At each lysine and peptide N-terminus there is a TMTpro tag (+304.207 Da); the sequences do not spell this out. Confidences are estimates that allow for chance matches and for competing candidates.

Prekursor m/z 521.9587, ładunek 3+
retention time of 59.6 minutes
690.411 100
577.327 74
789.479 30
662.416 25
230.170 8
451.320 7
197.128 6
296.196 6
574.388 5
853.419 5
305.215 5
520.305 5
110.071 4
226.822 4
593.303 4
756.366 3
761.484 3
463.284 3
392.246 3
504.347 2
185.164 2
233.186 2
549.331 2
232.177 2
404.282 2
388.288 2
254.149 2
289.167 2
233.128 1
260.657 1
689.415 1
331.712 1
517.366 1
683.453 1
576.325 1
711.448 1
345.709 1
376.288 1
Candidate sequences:
  VLGHPYGFVDR - 90%
Formula: C67[13C]7H111N17[15N]2O18
Error: +0.8 ppm
Share of listed intensity explained: 10%
Cleavages seen: 6 of 10
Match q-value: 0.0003
Order not fixed by the main ion series: G7-R11
Peak identities:
* 574.388 = b3
* 853.419 = y7
* 305.215 = cleaved tag
* 110.071 = imm(H)
* 593.303 = y5
* 756.366 = y6
* 404.282 = b1
* 517.366 = b2
* 683.453 = a4
* 711.448 = b4
* 376.288 = a1

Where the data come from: Proteins were cut into peptides with trypsin. Which instrument? Orbitrap Fusion Lumos.